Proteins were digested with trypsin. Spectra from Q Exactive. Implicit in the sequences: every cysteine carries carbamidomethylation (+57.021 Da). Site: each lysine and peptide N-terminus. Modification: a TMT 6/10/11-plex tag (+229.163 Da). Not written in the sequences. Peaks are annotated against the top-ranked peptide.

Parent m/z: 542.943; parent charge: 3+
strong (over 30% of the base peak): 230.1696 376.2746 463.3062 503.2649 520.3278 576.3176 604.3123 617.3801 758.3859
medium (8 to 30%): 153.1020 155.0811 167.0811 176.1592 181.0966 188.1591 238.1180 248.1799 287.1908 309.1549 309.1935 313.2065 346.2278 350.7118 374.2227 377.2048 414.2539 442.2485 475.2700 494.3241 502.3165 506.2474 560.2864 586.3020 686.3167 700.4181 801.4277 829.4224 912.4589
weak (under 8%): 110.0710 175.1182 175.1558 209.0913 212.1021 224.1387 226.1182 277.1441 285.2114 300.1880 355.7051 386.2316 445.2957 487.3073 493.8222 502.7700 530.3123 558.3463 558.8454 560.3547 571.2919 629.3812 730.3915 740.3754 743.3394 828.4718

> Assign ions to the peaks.
376.2746  y1
463.3062  y2
520.3278  y3
617.3801  y4
309.1935  y4++
287.1908  b1
374.2227  b2
503.2649  b3
604.3123  b4
758.3859  b6
829.4224  b7
445.2957  y2-H2O
502.3165  y3-H2O
300.1880  y4-H2O++
700.4181  y5-H3PO4
350.7118  y5-H3PO4++
386.2316  y6-H3PO4++
828.4718  y7-H3PO4
586.3020  b4-H2O
740.3754  b6-H2O
912.4589  b8-H3PO4
346.2278  a2
475.2700  a3
576.3176  a4
730.3915  a6
801.4277  a7
155.0811  internal-PG
226.1182  internal-PGA
230.1696  intact tag

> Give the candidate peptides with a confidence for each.
GSETPGAT[+79.9663]PGSK, probability 99%

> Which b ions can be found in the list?
b1, b2, b3, b4, b6 and b7.

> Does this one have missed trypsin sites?
There are none.